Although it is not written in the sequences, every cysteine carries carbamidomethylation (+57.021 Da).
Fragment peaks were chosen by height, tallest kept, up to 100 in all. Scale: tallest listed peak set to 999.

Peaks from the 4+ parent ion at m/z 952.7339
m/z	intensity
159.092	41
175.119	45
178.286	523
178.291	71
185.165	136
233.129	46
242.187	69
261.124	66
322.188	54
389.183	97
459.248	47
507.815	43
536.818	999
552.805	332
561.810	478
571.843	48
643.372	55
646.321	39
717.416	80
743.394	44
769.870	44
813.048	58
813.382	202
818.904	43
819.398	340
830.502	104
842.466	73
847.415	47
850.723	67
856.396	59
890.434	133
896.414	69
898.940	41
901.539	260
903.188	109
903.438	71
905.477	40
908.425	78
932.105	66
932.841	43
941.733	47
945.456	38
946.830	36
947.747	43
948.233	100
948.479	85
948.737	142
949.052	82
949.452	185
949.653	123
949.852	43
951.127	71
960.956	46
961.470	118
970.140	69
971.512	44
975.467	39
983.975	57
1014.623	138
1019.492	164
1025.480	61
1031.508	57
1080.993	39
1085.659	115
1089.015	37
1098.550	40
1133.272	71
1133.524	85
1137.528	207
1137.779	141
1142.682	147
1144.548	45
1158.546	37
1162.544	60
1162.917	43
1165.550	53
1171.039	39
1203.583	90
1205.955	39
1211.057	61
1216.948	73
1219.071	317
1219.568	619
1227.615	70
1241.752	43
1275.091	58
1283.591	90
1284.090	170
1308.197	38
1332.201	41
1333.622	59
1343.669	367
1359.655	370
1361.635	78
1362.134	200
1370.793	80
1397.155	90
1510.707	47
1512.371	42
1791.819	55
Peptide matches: {"KTSSLSILAIAGVEPYQEKPGEEYMNEAQLAHFR via the M+1 peak": "likely, 70%", "KTSSLSILAIAGVEPYQ[Deamidated]EKPGEEYMNEAQLAHFR": "unlikely, 10%", "KTSSLSILAIAGVEPYQEKPGEEYMN[Deamidated]EAQLAHFR": "unlikely, 5%"}
Species: Escherichia coli
Neutral mass: 3806.906 Da (M+1 peak)
Peaks accounted for for the leading candidate: 175.119 [y1], 322.188 [y2], 459.248 [y3], 643.372 [y5], 842.466 [y7], 971.512 [y8], 1791.819 [y15], 896.414 [y15++], 1089.015 [y18++], 1219.071 [y20++], 813.048 [y20+++], 1283.591 [y21++], 1361.635 [y23++], 1397.155 [y24++], 717.416 [b7], 830.502 [b8], 901.539 [b9], 1014.623 [b10], 507.815 [b10++], 1085.659 [b11], 1142.682 [b12], 571.843 [b12++], 1241.752 [b13], 1370.793 [b14], 948.233 [parent-NH3++++], 389.183 [int PYQ], 646.321 [int PYQEK], 813.382 [y20+++ isotope], 948.479 [parent-NH3++++ isotope], 948.737 [parent-NH3++++ 2nd isotope], 1219.568 [y20++ isotope], 1284.090 [y21++ isotope], 1362.134 [y23++ isotope]

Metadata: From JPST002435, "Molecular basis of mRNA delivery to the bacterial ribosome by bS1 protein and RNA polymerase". The sample is from Escherichia coli. Sample conditions: fraction: peptide SEC fraction 6. Proteins were cut into peptides with trypsin. Instrument = Orbitrap Fusion Lumos; fragmentation = HCD.